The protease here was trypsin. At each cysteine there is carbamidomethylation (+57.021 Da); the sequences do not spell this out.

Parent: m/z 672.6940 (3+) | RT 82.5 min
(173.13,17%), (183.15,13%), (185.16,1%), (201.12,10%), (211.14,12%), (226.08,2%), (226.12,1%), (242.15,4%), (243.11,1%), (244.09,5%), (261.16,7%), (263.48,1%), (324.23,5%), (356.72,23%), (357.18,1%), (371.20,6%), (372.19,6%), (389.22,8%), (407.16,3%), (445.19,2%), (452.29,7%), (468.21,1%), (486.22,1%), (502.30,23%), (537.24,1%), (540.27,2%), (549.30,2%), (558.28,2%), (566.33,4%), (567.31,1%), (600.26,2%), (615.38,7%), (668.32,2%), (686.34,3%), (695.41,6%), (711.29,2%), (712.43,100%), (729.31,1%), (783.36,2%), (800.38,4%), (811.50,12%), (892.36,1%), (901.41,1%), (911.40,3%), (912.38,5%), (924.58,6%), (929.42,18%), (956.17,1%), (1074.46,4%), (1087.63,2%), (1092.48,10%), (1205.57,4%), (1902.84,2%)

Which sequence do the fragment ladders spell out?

For the precursor at m/z 672.6940 in charge state 3+, the neutral mass is 2015.060 Da.

y ions: C-terminus first, starting mass water plus a proton (19.018):
y2 261.16: +242.14 = a gap, perhaps E + L/I, or K + N
y3 389.22: +128.06 = Q
y4 502.30: +113.08 = L/I
y5 615.38: +113.08 = L/I
y6 712.43: +97.05 = P
y7 811.50: +99.07 = V
Between the last y ion and the whole peptide (MH+): 1204.57 = a gap (residues unknown)

The b-ion series, read from the N-terminus, with a start of 1.007 (one proton):
b2 201.12: +200.11 = a gap, perhaps L/I + S, or T + V
b4 445.19: +244.07 = a gap, perhaps D + E, or M(+15.99) + P
b5 558.28: +113.09 = L/I
b6 686.34: +128.06 = Q
b7 800.38: +114.04 = N
b8 929.42: +129.04 = E
b9 1092.48: +163.06 = Y
b10 1205.57: +113.09 = L/I

Result: <gap 200.11><gap 244.07>LQNEYLVPLLQ<gap 242.14>, incomplete where a mass is shown. L stands for leucine or isoleucine, which have the same mass.

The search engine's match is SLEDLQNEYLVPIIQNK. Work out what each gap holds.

200.11: SL, 200.116 by calculation
244.07: ED, 244.070 by calculation
242.14: NK, 242.138 by calculation
Peptide mass: 2015.058 Da (calculated).

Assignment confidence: near certain, 99%
Ions assigned:
261.16  y2
389.22  y3
502.30  y4
615.38  y5
712.43  y6
356.72  y6^2+
811.50  y7
201.12  b2
445.19  b4
558.28  b5
686.34  b6
800.38  b7
929.42  b8
1092.48  b9
1205.57  b10
371.20  y3-H2O
372.19  y3-NH3
695.41  y6-NH3
540.27  b5-H2O
668.32  b6-H2O
911.40  b8-H2O
173.13  a2
183.15  int. PI-CO
211.14  int. PI
226.08  int. NE-H2O
242.15  int. LQ
243.11  int. QN
244.09  int. NE
324.23  int. PII
357.18  int. DLQ
407.16  int. NEY
452.29  int. PIIQ
486.22  int. EDLQ
566.33  int. PIIQN